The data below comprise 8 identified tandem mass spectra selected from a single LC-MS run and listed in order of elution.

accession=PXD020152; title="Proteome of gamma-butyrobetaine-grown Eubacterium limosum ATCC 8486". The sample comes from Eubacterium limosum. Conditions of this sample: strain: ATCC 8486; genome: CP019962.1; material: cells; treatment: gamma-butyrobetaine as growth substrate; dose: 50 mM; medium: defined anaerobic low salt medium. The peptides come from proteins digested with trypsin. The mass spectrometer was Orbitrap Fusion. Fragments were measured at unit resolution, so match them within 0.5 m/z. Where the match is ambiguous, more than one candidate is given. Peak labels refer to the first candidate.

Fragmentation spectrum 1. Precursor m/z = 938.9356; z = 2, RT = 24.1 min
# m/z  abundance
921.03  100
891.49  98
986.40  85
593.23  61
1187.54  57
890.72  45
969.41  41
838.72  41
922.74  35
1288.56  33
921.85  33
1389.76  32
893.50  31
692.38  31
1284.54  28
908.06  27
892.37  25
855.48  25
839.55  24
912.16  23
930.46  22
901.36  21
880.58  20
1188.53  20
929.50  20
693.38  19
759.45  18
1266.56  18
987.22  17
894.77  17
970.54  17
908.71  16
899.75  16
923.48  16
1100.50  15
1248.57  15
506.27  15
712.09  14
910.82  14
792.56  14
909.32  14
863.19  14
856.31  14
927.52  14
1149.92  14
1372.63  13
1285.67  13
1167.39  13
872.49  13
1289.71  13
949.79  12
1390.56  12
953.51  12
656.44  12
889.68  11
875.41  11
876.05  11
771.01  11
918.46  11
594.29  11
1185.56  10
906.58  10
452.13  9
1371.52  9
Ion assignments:
mz,ion
506.27,y5
593.23,y6
692.38,y7
855.48,y8
969.41,y9
1100.50,y10
1187.54,y11
1288.56,y12
1389.76,y13
838.72,y16++
1185.56,b11
1284.54,b12
1371.52,b13
1372.63,y13-NH3
1167.39,b11-H2O
1266.56,b12-H2O
856.31,y8 M+1
970.54,y9 M+1
1188.53,y11 M+1
1285.67,b12 M+1
1289.71,y12 M+1
Suggested sequence: VTEGTTTSMNYVSGSTNK (0.99)
Modified residues: none | Share of listed intensity explained: 34% | Backbone bonds with an ion: 10 of 17 | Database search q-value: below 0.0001

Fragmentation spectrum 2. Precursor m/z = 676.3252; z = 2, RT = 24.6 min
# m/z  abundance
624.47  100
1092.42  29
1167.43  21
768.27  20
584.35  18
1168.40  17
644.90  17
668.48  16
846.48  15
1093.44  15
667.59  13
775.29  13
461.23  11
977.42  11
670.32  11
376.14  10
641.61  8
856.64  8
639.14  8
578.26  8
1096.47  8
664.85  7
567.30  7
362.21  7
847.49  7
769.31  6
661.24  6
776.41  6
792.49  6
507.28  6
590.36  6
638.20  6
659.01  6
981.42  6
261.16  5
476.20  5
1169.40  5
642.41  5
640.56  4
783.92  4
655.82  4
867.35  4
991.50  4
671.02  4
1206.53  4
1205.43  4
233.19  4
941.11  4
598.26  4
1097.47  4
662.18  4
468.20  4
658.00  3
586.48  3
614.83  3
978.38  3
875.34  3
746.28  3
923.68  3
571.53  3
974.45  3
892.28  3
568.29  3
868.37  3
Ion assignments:
mz,ion
476.20,y4
639.14,y5
768.27,y6
867.35,y7
981.42,y8
1096.47,y9
1167.43,y10
1205.43,b11
468.20,b5-NH3
567.30,b6-NH3
977.42,a9
584.35,b6 or y10++
667.59,precursor-H2O++
568.29,b6-NH3 M+1
769.31,y6 M+1
868.37,y7 M+1
1097.47,y9 M+1
1168.40,y10 M+1
Suggested sequence: AIADNVEYEAEK (0.99)
Modified residues: none | Share of listed intensity explained: 28% | Backbone bonds with an ion: 8 of 11 | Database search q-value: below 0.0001 | Species: Eubacterium limosum

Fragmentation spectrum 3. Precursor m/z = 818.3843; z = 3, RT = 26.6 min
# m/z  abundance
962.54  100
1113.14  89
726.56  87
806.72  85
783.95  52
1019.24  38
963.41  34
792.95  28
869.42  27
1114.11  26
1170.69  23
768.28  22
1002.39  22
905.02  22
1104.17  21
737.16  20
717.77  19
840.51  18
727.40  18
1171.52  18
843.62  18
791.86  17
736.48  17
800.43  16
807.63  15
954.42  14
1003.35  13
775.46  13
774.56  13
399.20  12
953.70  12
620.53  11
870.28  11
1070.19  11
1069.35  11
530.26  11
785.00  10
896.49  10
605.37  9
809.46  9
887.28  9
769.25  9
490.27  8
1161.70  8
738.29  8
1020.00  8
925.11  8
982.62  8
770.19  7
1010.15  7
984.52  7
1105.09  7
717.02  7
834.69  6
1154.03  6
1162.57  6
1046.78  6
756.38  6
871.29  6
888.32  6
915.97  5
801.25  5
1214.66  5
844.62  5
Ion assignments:
mz,ion
490.27,y4
605.37,y5
768.28,y6
869.42,y7
620.53,y10++
726.56,y12++
783.95,y13++
840.51,y14++
905.02,y15++
962.54,y16++
1019.24,y17++
1069.35,y18++
1113.14,y19++
1170.69,y20++
530.26,b5
887.28,b8
1002.39,b9
1214.66,b11
792.95,b14++
843.62,b15++
925.11,b16++
982.62,b17++
1154.03,b20++
1010.15,y17-H2O++
399.20,b4-H2O
756.38,b7-H2O
984.52,b9-H2O
915.97,b16-H2O++
769.25,y6 M+1
870.28,y7 M+1
888.32,b8 M+1
1003.35,b9 M+1
Suggested sequence: IDSTLDEIDPDNKQTYDQNTK (0.99)
Modified residues: none | Share of listed intensity explained: 60% | Backbone bonds with an ion: 15 of 20 | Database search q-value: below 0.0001 | Species: Eubacterium limosum

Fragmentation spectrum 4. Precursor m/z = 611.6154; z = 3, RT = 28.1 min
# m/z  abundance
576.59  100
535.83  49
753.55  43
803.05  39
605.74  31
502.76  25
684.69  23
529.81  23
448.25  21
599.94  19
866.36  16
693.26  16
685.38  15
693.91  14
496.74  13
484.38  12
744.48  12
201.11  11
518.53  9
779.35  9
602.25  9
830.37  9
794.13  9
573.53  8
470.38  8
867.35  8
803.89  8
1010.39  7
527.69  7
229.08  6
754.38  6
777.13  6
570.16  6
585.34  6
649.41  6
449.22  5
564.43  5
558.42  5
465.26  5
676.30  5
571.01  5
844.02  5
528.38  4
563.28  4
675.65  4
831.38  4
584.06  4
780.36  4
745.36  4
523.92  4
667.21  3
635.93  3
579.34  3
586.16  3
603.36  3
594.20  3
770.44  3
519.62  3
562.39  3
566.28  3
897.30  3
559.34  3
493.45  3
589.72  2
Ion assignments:
mz,ion
448.25,y4
563.28,y5
779.35,y7
866.36,y8
753.55,y13++
803.05,y14++
535.83,y14+++
573.53,y15+++
229.08,b2
465.26,b4
667.21,b6
830.37,b7
484.38,b8++
527.69,b9++
635.93,b11++
693.26,b12++
770.44,b14++
844.02,b15++
744.48,y13-H2O++
201.11,a2
605.74,precursor-H2O+++
449.22,y4 M+1
780.36,y7 M+1
831.38,b7 M+1
867.35,y8 M+1
Suggested sequence: DIVHAMYHSSEDGPFK (0.99)
Modified residues: none | Share of listed intensity explained: 46% | Backbone bonds with an ion: 12 of 15 | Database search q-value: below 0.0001

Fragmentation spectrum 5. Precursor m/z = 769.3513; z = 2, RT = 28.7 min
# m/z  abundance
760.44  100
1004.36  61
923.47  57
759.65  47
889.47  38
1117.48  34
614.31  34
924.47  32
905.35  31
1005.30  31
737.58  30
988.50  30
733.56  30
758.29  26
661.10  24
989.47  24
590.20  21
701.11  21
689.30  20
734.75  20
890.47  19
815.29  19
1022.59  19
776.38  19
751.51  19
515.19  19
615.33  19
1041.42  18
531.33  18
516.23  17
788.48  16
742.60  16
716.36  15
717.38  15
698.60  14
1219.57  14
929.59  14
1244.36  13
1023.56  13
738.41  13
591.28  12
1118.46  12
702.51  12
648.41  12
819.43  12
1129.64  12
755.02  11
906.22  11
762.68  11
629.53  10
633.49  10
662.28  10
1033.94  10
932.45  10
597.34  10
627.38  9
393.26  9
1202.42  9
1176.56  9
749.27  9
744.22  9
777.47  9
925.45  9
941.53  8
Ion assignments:
mz,ion
758.29,y6
905.35,y7
1004.36,y8
1117.48,y9
633.49,b6
1129.64,b10
1244.36,b11
393.26,a4
760.44,precursor-H2O++
906.22,y7 M+1
1005.30,y8 M+1
1118.46,y9 M+1
Suggested sequence: YGSIIVM(+15.99)SDM(+15.99)DFK (0.99)
Modified residues: oxidation on M7 and oxidation on M10 | Share of listed intensity explained: 27% | Backbone bonds with an ion: 6 of 12 | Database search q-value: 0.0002

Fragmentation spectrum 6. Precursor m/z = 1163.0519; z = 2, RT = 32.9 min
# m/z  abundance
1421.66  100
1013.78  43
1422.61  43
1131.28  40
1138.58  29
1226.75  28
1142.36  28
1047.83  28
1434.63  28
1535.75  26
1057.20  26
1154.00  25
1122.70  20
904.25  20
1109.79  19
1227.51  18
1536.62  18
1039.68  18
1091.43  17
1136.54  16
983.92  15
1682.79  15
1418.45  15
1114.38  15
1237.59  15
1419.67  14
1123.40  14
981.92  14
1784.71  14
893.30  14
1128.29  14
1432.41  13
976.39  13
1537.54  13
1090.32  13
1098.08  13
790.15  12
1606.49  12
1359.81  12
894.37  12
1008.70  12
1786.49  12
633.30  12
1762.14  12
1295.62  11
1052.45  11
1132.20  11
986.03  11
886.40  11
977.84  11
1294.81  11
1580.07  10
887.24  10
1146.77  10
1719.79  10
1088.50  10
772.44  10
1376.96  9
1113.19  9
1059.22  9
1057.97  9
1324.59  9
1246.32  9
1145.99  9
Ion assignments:
mz,ion
633.30,y5
1136.54,y9
1237.59,y10
1324.59,y11
1421.66,y12
1535.75,y13
1682.79,y14
1013.78,y18++
1057.20,y19++
1088.50,b11
772.44,b8-H2O
886.40,b9-H2O
1154.00,precursor-H2O++
1422.61,y12 M+1
1536.62,y13 M+1
Suggested sequence: VISGGQTM(+15.99)NPSTQDFLDEIEK (0.99)
Modified residues: oxidation on M8 | Share of listed intensity explained: 34% | Backbone bonds with an ion: 9 of 20 | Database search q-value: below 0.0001

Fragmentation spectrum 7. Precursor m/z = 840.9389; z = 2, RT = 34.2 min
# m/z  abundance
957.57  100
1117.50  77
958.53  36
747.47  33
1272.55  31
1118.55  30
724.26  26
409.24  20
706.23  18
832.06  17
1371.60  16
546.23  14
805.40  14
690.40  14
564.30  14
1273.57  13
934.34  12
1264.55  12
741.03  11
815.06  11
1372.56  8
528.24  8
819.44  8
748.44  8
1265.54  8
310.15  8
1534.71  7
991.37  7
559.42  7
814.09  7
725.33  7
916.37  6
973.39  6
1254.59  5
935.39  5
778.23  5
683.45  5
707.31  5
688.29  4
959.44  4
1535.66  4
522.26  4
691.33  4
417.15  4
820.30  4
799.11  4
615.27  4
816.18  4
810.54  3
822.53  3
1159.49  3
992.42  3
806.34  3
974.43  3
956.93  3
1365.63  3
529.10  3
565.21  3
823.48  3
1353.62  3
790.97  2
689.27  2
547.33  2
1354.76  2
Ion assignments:
mz,ion
310.15,y2
409.24,y3
522.26,y4
690.40,y6
747.47,y7
957.57,y9
1117.50,y10
559.42,y10++
1264.55,y11
1365.63,y12
683.45,y12++
741.03,y13++
417.15,b4
564.30,b5
724.26,b6
934.34,b8
991.37,b9
1159.49,b11
1272.55,b12
1371.60,b13
1534.71,b14
546.23,b5-H2O
706.23,b6-H2O
916.37,b8-H2O
973.39,b9-H2O
1254.59,b12-H2O
1353.62,b13-H2O
832.06,precursor-H2O++
547.33,b5-H2O M+1
565.21,b5 M+1
691.33,y6 M+1
707.31,b6-H2O M+1
725.33,b6 M+1
748.44,y7 M+1
935.39,b8 M+1
958.53,y9 M+1
974.43,b9-H2O M+1
992.42,b9 M+1
1118.55,y10 M+1
1265.54,y11 M+1
1273.57,b12 M+1
1354.76,b13-H2O M+1
1372.56,b13 M+1
1535.66,b14 M+1
Suggested sequence: SLDTFC(+57.02)PLGPAIVYK (0.99)
Modified residues: carbamidomethylation on C6 | Share of listed intensity explained: 86% | Backbone bonds with an ion: 11 of 14 | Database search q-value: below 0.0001 | Species: Eubacterium limosum

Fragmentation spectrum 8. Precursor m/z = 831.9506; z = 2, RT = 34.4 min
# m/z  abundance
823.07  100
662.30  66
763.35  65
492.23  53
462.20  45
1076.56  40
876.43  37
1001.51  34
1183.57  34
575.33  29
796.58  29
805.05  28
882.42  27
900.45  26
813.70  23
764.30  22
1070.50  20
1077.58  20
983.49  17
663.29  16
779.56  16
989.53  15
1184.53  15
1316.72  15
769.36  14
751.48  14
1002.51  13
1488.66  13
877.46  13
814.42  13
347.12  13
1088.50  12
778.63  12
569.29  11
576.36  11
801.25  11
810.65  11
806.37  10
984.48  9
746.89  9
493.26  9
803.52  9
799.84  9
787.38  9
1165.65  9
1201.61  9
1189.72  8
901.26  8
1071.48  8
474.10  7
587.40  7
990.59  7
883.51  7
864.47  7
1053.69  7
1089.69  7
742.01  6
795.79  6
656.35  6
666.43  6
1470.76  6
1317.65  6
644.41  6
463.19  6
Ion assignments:
mz,ion
347.12,y3
462.20,y4
575.33,y5
662.30,y6
763.35,y7
876.43,y8
989.53,y9
1076.56,y10
1189.72,y11
746.89,y14++
796.58,y15++
474.10,b5
587.40,b6
787.38,b8
900.45,b9
1001.51,b10
1088.50,b11
1201.61,b12
1316.72,b13
1488.66,b15
644.41,y6-H2O
569.29,b6-H2O
656.35,b7-H2O
769.36,b8-H2O
882.42,b9-H2O
983.49,b10-H2O
1070.50,b11-H2O
1183.57,b12-H2O
1470.76,b15-H2O
823.07,precursor-H2O++
463.19,y4 M+1
576.36,y5 M+1
663.29,y6 M+1
764.30,y7 M+1
877.46,y8 M+1
883.51,b9-H2O M+1
901.26,b9 M+1
984.48,b10-H2O M+1
990.59,y9 M+1
1002.51,b10 M+1
1071.48,b11-H2O M+1
1077.58,y10 M+1
1089.69,b11 M+1
1184.53,b12-H2O M+1
1317.65,b13 M+1
Suggested sequence: AVESSISLLTSLDTAR (0.99)
Modified residues: none | Share of listed intensity explained: 78% | Backbone bonds with an ion: 12 of 15 | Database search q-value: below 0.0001 | Species: Eubacterium limosum